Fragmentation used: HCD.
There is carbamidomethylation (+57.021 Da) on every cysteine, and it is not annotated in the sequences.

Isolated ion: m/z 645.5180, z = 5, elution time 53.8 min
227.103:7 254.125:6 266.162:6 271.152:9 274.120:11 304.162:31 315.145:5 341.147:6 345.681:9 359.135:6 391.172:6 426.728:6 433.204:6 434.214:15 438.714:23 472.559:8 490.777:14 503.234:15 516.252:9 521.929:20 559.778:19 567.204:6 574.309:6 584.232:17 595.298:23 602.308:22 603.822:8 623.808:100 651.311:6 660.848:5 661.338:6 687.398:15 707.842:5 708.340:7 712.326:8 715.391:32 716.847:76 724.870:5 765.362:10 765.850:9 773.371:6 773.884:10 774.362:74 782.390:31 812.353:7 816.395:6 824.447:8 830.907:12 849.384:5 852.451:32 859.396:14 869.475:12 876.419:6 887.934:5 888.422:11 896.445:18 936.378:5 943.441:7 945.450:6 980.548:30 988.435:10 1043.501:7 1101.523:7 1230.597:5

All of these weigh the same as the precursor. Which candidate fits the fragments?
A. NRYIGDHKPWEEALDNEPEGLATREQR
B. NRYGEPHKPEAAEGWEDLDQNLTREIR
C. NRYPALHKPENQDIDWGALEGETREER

C, i.e. NRYPALHKPENQDIDWGALEGETREER. Totals of matched b and y ions: 3 for A, 2 for B and 27 for C.

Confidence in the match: near certain
Identified fragments: 227.103 [PE internal], 254.125 [b2-NH3+], 266.162 [HK internal], 271.152 [b2+], 304.162 [y2+], 315.145 [WGA internal], 341.147 [PEN internal], 345.681 [y5++], 359.135 [DWG internal], 426.728 [b7++], 433.204 [y3+], 434.214 [b3+], 438.714 [y7++], 490.777 [b8++], 503.234 [y8++], 521.929 [b13+++], 559.778 [y9++], 574.309 [a5+], 584.232 [PENQD internal], 595.298 [y10++], 602.308 [b5+], 603.822 [b10++], 623.808 [y11++], 660.848 [b11++], 687.398 [a6+], 707.842 [y12-H2O++], 708.340 [y12-NH3++], 715.391 [b6+], 716.847 [y12++], 724.870 [b12++], 765.362 [y13-H2O++], 765.850 [y13-NH3++], 773.884 [b13-NH3++], 774.362 [y13++], 782.390 [b13++], 830.907 [y14++], 852.451 [b7+], 859.396 [y7-NH3+], 876.419 [y7+], 887.934 [b15-NH3++], 888.422 [y15++], 896.445 [b15++], 943.441 [y16-H2O++], 980.548 [b8+], 988.435 [y8-NH3+], 1101.523 [y9-NH3+]